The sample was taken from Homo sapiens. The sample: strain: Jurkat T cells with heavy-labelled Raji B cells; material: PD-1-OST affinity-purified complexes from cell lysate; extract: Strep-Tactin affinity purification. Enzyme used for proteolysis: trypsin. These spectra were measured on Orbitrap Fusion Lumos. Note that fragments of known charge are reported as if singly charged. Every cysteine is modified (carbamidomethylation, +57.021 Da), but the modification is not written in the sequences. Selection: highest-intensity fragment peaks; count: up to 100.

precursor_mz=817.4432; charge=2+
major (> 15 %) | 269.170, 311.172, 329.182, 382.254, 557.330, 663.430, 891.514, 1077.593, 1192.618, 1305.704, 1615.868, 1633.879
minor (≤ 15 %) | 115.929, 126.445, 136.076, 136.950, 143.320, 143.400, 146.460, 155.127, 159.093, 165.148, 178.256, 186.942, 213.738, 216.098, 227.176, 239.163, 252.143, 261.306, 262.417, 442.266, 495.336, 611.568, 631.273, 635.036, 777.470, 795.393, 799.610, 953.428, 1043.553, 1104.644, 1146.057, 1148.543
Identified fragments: 155.127 = y1; 269.170 = y2; 382.254 = y3; 495.336 = y4; 663.430 = y6; 777.470 = y7; 891.514 = y8; 1077.593 = y9; 1192.618 = y10; 1305.704 = y11; 216.098 = b2; 329.182 = b3; 442.266 = b4; 252.143 = y2-NH3; 311.172 = b3-H2O; 1633.879 = prec; 227.176 = internal-LI; 159.093 = Imm-W
Candidates: {"QSLIDWNNPAIINK(+8.01)": 0.99}
Mods: a heavy SILAC label on K14 | Precursor error: +0.2 ppm | Share of listed intensity explained: 66% | Cleavages seen: 11 of 13 | Protein match: Proteasome adapter and scaffold protein ECM29 (ECPAS, Q5VYK3) | Position in protein: 288-301 | Taxon: Homo sapiens | Stretches of unproven order: Q1-S2, P9-A10